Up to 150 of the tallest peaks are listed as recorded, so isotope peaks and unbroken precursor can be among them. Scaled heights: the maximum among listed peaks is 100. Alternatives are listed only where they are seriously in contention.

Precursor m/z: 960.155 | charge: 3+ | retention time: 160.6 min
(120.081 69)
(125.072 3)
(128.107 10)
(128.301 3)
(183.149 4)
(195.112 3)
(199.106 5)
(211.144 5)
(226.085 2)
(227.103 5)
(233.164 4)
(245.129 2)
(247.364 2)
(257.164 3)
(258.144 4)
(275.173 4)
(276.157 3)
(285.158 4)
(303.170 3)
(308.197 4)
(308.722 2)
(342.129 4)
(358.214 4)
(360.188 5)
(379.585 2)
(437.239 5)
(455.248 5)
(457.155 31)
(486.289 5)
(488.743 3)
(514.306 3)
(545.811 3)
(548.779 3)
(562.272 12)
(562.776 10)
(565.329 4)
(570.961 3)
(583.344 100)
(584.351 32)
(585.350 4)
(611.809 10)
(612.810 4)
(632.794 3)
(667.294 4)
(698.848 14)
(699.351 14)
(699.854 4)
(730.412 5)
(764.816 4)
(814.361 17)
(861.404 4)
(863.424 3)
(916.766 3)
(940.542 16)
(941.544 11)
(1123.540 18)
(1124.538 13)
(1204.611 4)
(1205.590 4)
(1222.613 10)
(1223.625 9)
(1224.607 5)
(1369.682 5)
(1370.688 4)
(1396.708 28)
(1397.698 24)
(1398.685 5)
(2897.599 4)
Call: [+42.0106]-LFGFKEDPFVFIPEDDPLFPPIEK - 85% / other - 15%
Formula: C142H200N26O38
Explained intensity: 83%
Bonds covered: 12 of 23
Protein: RNA cytosine C(5)-methyltransferase NSUN2 (Nsun2, Q1HFZ0)
Protein's organism: Mus musculus
Measured neutral mass: 2877.443 Da
Residues whose order the peaks leave open: L1-F2, F4-P8, P13-D16, P17-L18, P21-I22, E23-K24
Peak annotations:
* 276.157 = y2
* 486.289 = y4
* 583.344 = y5
* 730.412 = y6
* 940.542 = y8
* 1396.708 = y12
* 698.848 = y12²⁺
* 303.170 = b2
* 360.188 = b3
* 488.743 = b8²⁺
* 1123.540 = b9
* 562.272 = b9²⁺
* 1222.613 = b10
* 611.809 = b10²⁺
* 1369.682 = b11
* 258.144 = y2-H2O
* 565.329 = y5-H2O
* 285.158 = b2-H2O
* 861.404 = b7-H2O
* 1204.611 = b10-H2O
* 1205.590 = b10-NH3
* 128.107 = a1
* 275.173 = a2
* 183.149 = internal IP-CO
* 195.112 = internal PP
* 199.106 = internal PE-CO
* 211.144 = internal IP
* 227.103 = internal PE
* 245.129 = internal PF
* 308.197 = internal PPI
* 342.129 = internal EDP
* 358.214 = internal FIP
* 437.239 = internal PPIE
* 457.155 = internal PEDD
* 667.294 = internal PEDDPL
* 120.081 = F immonium
* 562.776 = b9²⁺ M+1
* 584.351 = y5 M+1
* 585.350 = y5 M+2
* 699.351 = y12²⁺ M+1
* 699.854 = y12²⁺ M+2
* 941.544 = y8 M+1
* 1124.538 = b9 M+1
* 1223.625 = b10 M+1
* 1370.688 = b11 M+1

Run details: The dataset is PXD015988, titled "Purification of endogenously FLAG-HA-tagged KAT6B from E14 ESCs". The sample analysed here came from Mus musculus. Sample details: strain: E14 embryonic stem cells; material: nuclear extract; genotype: endogenous N-terminal FLAG-HA-tagged Kat6b; treatment: FLAG affinity purification, bait KAT6B; extract: anti-FLAG pull-down eluate, in-gel trypsin digest. The protease used was trypsin. The spectra come from Orbitrap Fusion Lumos, and fragmentation was by HCD.